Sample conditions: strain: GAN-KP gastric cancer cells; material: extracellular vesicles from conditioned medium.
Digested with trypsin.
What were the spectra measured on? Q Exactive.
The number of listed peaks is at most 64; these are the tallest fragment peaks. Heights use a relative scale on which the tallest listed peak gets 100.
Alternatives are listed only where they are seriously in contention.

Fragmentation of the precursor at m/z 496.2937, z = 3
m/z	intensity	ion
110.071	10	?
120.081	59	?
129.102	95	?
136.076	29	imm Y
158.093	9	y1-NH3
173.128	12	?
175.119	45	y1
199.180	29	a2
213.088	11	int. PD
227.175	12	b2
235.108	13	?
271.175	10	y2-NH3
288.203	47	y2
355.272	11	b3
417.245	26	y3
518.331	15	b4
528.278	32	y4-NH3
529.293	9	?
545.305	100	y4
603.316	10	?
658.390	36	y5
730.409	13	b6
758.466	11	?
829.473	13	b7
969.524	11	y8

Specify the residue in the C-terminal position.
Arginine (R).

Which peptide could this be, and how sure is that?
* LLKYPDVIQELR, 99%